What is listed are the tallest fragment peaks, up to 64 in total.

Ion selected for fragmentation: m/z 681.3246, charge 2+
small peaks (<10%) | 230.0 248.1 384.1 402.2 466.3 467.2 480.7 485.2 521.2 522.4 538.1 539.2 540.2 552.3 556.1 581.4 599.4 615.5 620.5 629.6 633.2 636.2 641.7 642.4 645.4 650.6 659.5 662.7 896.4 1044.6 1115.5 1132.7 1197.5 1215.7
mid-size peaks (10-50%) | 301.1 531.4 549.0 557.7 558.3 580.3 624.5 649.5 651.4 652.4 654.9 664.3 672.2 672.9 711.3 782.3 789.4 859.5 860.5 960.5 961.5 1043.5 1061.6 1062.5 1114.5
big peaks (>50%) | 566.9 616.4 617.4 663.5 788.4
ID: NDATTAHANFATK - 0.99
Theoretical neutral mass: 1360.6371 Da; Explained intensity: 56%; Observed mass: 1360.635 Da; Stretches of unproven order: F10-A11, T12-K13
Peaks accounted for:
230.0 → b2+
248.1 → y2+
301.1 → b3+
384.1 → b4-H2O+
402.2 → b4+
466.3 → y4+
480.7 → y9++
485.2 → b5-H2O+
531.4 → y10++
566.9 → y11++
580.3 → y5+
581.4 → y5+ isotope
615.5 → y12-H2O++
624.5 → y12++
651.4 → y6+
652.4 → y6+ isotope
672.2 → parent-H2O++
711.3 → b7+
782.3 → b8+
788.4 → y7+
789.4 → y7+ isotope
859.5 → y8+
860.5 → y8+ isotope
896.4 → b9+
960.5 → y9+
961.5 → y9+ isotope
1043.5 → b10+ or y10-H2O+
1061.6 → y10+
1062.5 → y10+ isotope
1114.5 → b11+
1132.7 → y11+
1197.5 → b12-H2O+

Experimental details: Cleaved with trypsin. The peptide ions were fragmented by CID; the mass spectrometer was LTQ Orbitrap Velos. MS2 resolution: low (0.5 m/z tolerance).